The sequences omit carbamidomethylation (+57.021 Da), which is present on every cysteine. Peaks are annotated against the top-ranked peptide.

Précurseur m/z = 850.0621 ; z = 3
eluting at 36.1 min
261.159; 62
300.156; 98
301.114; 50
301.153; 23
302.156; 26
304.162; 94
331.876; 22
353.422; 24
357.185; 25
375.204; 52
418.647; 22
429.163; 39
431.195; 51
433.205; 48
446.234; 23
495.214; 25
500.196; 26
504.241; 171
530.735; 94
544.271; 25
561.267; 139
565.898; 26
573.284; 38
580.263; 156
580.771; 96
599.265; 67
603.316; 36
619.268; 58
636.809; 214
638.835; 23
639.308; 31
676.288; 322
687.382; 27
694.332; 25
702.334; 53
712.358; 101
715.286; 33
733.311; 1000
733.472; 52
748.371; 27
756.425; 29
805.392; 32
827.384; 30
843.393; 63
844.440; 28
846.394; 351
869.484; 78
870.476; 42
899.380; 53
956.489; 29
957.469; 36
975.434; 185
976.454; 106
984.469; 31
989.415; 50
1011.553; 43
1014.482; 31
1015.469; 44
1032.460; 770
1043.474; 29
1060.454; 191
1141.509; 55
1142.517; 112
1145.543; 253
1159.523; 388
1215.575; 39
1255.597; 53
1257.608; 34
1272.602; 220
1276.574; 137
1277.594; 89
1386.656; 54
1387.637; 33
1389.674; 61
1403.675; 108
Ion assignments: 304.162 is y(2) | 433.205 is y(3) | 504.241 is y(4) | 619.268 is y(5) | 676.288 is y(6) | 733.311 is y(7) | 846.394 is y(8) | 975.434 is y(9) | 1032.460 is y(10) | 1145.543 is y(11) | 573.284 is y(11)^2 | 1276.574 is y(12) | 1389.674 is y(13) | 261.159 is b(2) | 375.204 is b(3) | 446.234 is b(4) | 561.267 is b(5) | 989.415 is b(9) | 1060.454 is b(10) | 1159.523 is b(11) | 1272.602 is b(12) | 1043.474 is y(20)-NH3^2 | 1141.509 is b(11)-H2O | 1255.597 is b(12)-NH3 | 300.156 is int. IGE | 301.114 is int. NAD | 302.156 is int. MIG | 429.163 is int. DPDT | 431.195 is int. MIGE | 500.196 is int. PDTDA | 599.265 is int. PDTDAV
Best candidate: LFNADPDTDAVIMIGEIGGDAEER
Probability: 0.90
Molecular formula: C108H170N28O41S
Theoretical neutral mass: 2547.1799 Da
Precursor mass error: -6.0 ppm
Matched intensity: 69%
Backbone bonds with an ion: 18 of 23
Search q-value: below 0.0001
Species: Myxococcus xanthus

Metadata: Source organism: Myxococcus xanthus. Cells with biotin 100 µM and cephalexin 35 µg/ml for 4 h; RIPA lysis, streptavidin bead enrichment, on-bead trypsin digest, C18 desalting; nanoLC C18 40 min gradient, Orbitrap Exploris 480, data-dependent acquisition. Sample details: material: cells; treatment: biotin 100 µM and cephalexin 35 µg/ml; time: 4 h; medium: 1% CTT liquid medium; extract: streptavidin enrichment of biotinylated proteins, on-bead tryptic digest. Cleaved with trypsin. Mass spectrometer: Orbitrap Exploris 480. Fragmentation method: HCD.